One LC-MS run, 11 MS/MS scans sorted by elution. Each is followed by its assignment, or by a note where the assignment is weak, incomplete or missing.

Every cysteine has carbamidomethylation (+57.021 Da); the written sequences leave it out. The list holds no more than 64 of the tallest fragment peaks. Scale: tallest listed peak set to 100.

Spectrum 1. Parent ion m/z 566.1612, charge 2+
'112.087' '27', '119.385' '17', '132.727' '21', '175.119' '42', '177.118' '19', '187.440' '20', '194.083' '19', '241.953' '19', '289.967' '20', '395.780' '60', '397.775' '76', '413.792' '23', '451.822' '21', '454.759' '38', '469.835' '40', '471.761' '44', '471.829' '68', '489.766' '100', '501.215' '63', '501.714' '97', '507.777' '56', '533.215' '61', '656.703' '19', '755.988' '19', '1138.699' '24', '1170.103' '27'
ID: unassigned

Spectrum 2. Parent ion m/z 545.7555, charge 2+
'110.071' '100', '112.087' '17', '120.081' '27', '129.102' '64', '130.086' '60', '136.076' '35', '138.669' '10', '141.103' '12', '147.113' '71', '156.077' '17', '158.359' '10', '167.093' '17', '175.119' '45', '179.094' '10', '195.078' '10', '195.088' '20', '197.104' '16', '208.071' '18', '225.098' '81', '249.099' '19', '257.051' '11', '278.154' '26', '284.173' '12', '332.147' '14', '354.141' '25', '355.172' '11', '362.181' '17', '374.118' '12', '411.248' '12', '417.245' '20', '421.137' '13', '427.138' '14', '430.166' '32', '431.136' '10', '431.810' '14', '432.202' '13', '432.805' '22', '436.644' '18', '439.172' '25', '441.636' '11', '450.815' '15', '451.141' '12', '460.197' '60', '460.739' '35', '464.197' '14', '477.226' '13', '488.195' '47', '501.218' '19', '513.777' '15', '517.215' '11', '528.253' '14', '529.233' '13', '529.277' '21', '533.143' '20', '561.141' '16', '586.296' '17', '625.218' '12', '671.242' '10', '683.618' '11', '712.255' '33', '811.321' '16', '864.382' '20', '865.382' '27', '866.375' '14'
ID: no reliable match

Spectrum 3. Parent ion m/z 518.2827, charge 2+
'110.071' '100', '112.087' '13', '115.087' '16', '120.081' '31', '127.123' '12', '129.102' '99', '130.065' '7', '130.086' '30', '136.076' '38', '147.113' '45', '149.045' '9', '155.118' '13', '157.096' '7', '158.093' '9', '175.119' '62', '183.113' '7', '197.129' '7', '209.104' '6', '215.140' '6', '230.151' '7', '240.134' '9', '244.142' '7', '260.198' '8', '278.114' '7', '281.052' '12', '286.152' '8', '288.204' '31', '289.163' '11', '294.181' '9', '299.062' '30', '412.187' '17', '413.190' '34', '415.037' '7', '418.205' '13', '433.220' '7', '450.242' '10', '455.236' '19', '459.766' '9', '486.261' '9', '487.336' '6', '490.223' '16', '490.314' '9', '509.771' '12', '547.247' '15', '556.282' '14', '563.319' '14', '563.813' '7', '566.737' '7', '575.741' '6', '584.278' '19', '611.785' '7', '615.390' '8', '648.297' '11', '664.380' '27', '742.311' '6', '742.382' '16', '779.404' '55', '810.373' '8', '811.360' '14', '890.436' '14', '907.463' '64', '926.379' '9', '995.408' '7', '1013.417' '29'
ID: KQDTLFQR
ID confidence: almost certain
Fragment annotation: 112.087 immonium R-17; 120.081 immonium F; 158.093 y1-17; 175.119 y1; 240.134 b2-17; 286.152 y2-17; 433.220 y3-17; 450.242 y3; 509.771 precursor-17(2+); 664.380 y5; 779.404 y6; 890.436 y7-17; 907.463 y7

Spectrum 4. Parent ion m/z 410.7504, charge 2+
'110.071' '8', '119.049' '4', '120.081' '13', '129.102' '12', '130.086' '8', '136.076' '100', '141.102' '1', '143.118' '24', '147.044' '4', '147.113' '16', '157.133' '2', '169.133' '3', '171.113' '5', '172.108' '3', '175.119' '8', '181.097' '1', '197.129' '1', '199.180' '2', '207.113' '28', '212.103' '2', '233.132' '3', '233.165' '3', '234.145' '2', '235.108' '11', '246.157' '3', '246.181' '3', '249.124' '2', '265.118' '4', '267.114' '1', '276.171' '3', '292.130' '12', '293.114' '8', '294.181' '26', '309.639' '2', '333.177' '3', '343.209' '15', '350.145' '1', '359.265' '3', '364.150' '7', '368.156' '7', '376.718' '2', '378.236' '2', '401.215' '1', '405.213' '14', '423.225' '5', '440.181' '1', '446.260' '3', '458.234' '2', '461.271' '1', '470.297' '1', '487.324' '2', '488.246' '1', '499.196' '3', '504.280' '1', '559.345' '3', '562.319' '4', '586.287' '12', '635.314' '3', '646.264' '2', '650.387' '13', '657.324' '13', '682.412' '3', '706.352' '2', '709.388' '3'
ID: AVYQIVK
ID confidence: highly likely
Fragment annotation: 129.102 y1-18; 130.086 y1-17; 136.076 immonium Y; 143.118 a2; 147.113 y1; 171.113 b2; 246.181 y2; 359.265 y3; 405.213 internal YQI; 470.297 y4-17; 487.324 y4; 504.280 internal VYQI; 650.387 y5

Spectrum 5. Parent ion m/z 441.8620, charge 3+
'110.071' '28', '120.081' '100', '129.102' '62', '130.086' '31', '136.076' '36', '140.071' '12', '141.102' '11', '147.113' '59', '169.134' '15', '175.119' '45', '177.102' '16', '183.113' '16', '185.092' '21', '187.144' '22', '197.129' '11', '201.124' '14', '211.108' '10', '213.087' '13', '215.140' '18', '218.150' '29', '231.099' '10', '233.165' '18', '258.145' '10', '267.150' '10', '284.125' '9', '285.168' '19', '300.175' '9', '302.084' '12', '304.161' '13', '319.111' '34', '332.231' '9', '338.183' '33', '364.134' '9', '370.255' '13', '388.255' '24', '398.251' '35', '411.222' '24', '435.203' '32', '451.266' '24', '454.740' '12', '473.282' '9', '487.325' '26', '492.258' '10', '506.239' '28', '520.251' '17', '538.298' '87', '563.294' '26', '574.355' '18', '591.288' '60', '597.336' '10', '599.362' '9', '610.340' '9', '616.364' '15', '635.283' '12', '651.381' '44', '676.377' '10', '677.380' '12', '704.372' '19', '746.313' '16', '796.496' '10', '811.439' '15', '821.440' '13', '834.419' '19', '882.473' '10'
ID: no peptide assigned
A peptide near this m/z would explain some peaks: YREAALEVGLAK, charge 3, m/z 440.58; its peaks: 147.113 y1; 218.150 y2; 388.255 y4; 487.325 y5; 520.251 b4; 591.288 b5; 616.364 y6; 704.372 b6

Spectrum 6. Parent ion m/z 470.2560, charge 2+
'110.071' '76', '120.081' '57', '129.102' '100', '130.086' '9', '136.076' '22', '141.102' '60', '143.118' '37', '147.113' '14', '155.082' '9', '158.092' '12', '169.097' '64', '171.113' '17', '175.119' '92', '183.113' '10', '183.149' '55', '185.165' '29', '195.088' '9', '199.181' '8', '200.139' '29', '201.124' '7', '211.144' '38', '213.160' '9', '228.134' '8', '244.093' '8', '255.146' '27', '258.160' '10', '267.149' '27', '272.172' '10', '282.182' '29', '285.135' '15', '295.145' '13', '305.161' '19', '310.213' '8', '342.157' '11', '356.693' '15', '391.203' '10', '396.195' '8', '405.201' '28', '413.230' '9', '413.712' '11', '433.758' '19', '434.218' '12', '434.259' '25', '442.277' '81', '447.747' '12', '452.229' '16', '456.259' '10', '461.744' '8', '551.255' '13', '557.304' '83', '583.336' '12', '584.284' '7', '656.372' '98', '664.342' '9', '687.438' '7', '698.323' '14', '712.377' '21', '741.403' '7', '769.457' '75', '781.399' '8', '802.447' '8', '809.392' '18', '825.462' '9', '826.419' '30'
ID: no reliable match

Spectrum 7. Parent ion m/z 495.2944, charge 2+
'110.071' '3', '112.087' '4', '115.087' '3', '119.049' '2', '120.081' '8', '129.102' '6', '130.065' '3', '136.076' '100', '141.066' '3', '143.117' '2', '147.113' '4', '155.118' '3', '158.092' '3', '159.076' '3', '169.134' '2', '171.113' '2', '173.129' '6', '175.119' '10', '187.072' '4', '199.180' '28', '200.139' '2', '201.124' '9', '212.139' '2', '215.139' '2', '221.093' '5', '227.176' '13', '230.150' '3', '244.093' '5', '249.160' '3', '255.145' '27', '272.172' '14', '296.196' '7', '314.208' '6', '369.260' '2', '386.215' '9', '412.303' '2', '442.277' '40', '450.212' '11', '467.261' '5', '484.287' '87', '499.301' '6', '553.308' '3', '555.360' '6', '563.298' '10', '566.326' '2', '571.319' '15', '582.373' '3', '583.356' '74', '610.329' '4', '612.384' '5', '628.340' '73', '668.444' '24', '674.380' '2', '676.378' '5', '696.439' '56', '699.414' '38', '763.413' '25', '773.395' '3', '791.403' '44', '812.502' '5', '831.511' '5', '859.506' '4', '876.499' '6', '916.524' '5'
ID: ILSLLGM(ox)AR
ID confidence: highly likely
Fragment annotation: 112.087 immonium R-17; 158.092 y1-17; 175.119 y1; 199.180 a2; 227.176 b2; 296.196 b3-18; 314.208 b3; 386.215 y4-64; 450.212 y4; 499.301 y5-64; 563.298 y5; 612.384 y6-64; 676.378 y6; 699.414 y7-64; 763.413 y7; 812.502 y8-64; 876.499 y8
Another precursor seems to contribute: RVIDVLYGEGLPR, charge 3, m/z 496.28; its peaks: 272.172 y2; 369.260 b3; 442.277 y4; 484.287 b4; 571.319 y5; 583.356 b5; 628.340 y6; 696.439 b6; 791.403 y7; 859.506 b7; 916.524 b8

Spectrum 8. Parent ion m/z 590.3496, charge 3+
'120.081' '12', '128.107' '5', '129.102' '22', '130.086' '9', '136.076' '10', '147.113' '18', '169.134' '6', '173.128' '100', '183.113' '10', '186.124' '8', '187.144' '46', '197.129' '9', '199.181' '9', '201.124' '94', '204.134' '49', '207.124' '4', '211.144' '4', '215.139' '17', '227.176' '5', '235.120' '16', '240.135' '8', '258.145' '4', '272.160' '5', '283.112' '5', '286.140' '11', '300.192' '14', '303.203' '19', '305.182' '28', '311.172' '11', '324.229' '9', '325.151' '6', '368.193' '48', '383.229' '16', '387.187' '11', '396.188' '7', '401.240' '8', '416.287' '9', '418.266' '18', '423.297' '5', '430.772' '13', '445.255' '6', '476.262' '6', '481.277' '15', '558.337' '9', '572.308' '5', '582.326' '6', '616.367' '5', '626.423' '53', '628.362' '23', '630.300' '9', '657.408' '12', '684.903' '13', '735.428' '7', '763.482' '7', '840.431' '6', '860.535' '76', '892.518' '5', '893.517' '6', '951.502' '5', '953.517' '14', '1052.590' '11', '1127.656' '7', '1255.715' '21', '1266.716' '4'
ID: no peptide assigned

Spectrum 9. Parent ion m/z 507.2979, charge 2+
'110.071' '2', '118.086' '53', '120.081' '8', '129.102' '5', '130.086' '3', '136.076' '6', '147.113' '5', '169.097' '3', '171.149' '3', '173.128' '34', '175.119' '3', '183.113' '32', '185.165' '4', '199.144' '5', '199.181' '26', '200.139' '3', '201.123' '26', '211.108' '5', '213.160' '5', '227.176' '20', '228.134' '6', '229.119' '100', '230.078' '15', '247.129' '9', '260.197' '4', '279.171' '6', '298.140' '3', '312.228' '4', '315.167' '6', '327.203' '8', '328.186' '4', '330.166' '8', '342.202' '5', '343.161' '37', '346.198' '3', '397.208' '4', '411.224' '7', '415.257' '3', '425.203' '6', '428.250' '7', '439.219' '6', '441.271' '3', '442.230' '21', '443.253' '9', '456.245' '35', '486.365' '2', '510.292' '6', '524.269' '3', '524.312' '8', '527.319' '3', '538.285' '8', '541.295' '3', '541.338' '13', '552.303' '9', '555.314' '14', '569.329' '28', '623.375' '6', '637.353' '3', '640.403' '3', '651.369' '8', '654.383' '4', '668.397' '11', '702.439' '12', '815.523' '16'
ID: LIDNIVVEV
ID confidence: highly likely
Fragment annotation: 118.086 y1; 171.149 internal VV-28; 185.165 internal IV-28; 199.144 internal VV; 199.181 a2; 200.139 internal NI-28; 213.160 internal IV; 227.176 b2; 228.134 internal NI; 229.119 y2-18; 230.078 internal DN; 247.129 y2; 312.228 internal IVV; 327.203 internal NIV; 328.186 y3-18; 342.202 b3; 343.161 internal IDN; 346.198 y3; 428.250 a4; 439.219 b4-17; 441.271 internal IVVE; 442.230 internal DNIV; 456.245 b4; 541.338 a5; 552.303 b5-17; 569.329 b5; 640.403 a6; 651.369 b6-17; 654.383 y6-18; 668.397 b6

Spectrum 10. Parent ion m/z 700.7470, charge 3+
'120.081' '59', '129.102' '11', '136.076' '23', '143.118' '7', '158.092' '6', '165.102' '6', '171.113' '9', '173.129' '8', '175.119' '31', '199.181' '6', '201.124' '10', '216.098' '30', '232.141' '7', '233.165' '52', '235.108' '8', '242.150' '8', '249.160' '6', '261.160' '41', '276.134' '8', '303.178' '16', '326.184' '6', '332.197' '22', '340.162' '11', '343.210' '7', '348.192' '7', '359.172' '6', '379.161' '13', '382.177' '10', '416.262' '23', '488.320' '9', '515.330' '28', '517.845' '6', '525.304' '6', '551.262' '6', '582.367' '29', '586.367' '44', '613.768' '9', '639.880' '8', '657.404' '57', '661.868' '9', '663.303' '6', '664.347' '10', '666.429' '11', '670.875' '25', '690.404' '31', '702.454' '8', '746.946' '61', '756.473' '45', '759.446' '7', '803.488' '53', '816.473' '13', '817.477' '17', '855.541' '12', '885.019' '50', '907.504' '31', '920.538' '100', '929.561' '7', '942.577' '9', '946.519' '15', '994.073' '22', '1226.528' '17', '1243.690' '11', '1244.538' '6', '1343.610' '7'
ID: IFAYLLTDEVIRPLIPAR
ID confidence: almost certain
Fragment annotation: 120.081 immonium F; 136.076 immonium Y; 158.092 y1-17; 175.119 y1; 233.165 a2; 235.108 internal AY; 261.160 b2; 326.184 y3-17; 332.197 b3; 343.210 y3; 348.192 internal AYL; 382.177 internal FAY; 517.845 y9(2+); 582.367 y10(2+); 639.880 y11(2+); 666.429 y6; 690.404 y12(2+); 746.946 y13(2+); 803.488 y14(2+); 885.019 y15(2+); 920.538 y16(2+); 994.073 y17(2+)
Another precursor seems to contribute: FQTVIVAPPTVEDTISILR, charge 3, m/z 700.40; its peaks: 276.134 b2; 488.320 y4; 702.454 y6; 817.477 y7; 946.519 y8; 1243.690 y11

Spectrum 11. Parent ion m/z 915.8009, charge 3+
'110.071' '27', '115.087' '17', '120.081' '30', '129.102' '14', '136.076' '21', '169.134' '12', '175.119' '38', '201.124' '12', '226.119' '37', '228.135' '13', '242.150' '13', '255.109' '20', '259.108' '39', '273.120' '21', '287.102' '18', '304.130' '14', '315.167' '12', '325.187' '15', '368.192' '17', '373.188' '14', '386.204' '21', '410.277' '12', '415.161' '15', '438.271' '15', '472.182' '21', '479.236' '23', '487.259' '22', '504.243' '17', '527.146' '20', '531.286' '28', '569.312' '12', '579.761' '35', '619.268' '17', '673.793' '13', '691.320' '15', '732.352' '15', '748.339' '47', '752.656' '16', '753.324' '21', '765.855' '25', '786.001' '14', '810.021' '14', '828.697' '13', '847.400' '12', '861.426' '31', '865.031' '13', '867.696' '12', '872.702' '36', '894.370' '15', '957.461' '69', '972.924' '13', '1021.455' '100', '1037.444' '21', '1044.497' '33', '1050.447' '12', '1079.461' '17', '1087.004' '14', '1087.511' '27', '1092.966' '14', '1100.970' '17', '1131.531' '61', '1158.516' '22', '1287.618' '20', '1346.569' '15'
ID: ANSLLPVAGIMYDLGVSSPQLDEAER
ID confidence: highly likely
Fragment annotation: 136.076 immonium Y; 175.119 y1; 228.135 internal VAG; 242.150 internal AGI; 255.109 b3-18; 273.120 b3; 315.167 internal NSL; 325.187 internal PVAG; 368.192 b4-18; 373.188 internal AGIM; 386.204 b4; 438.271 internal PVAGI; 479.236 y8(2+); 504.243 y4; 569.312 internal PVAGIM; 619.268 y5; 732.352 y6; 957.461 y8; 1044.497 y9; 1131.531 y10; 1287.618 y12

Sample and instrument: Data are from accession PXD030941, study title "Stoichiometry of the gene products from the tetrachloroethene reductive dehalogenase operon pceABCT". Sample organism: Dehalobacter restrictus. Digestion was done with trypsin. Mass spectrometer Orbitrap Exploris 480, fragmentation HCD.